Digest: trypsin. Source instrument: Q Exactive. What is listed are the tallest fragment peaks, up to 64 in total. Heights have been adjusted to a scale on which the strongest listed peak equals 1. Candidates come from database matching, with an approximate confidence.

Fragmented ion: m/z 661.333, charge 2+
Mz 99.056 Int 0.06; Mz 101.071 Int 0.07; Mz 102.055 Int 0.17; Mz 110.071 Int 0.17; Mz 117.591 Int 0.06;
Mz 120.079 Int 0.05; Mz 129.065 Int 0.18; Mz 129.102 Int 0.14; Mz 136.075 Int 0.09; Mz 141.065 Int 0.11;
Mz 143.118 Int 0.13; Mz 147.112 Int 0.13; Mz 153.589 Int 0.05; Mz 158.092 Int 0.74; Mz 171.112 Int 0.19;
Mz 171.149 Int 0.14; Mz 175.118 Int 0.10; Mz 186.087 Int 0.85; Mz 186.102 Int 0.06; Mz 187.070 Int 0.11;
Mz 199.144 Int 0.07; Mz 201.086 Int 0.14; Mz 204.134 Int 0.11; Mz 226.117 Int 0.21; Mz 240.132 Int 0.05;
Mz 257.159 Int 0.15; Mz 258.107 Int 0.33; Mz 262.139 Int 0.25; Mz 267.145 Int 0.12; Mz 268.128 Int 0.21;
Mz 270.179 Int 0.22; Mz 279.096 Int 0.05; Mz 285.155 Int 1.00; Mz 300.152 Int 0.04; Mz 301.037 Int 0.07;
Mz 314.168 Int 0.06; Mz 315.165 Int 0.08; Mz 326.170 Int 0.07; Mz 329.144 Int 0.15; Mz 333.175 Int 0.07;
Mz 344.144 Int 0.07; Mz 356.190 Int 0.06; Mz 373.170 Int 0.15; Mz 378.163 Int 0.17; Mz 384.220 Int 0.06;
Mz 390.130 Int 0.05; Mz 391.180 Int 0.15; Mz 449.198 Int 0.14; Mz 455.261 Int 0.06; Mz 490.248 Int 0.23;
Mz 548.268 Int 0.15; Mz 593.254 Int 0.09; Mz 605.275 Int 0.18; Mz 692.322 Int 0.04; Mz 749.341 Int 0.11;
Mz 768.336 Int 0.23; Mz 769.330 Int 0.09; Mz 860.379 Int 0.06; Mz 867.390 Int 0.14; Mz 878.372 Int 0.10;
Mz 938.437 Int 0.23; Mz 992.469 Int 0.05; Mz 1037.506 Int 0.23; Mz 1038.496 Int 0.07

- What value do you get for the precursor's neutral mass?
  Neutral mass: 1320.651 Da; formula: (m/z − 1.00728) × 2.

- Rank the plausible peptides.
    NAVVAVYDVEDK [very strong]

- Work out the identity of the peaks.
    102.055 immonium E
  129.102 y1-H2O
  136.075 immonium Y
  143.118 int(AV-CO)
  147.112 y1
  158.092 a2
  171.112 int(AV)
  171.149 int(VV-CO)
  186.087 b2
  199.144 int(VV)
  257.159 a3
  262.139 y2
  267.145 b3-H2O
  268.128 b3-NH3
  270.179 int(AVV)
  279.096 int(YD)
  285.155 b3
  344.144 int(DVE)
  373.170 y3-H2O
  378.163 int(VYD)
  384.220 b4
  391.180 y3
  449.198 int(AVYD)
  455.261 b5
  490.248 y4
  605.275 y5
  768.336 y6
  938.437 y8
  1037.506 y9
Probably mixed in: AGEALEGVMEEGK [z=2] - b2 129.065, y2 204.134, b3 258.107, b4 329.144, y3 333.175, y5 593.254, y6 692.322, y7 749.341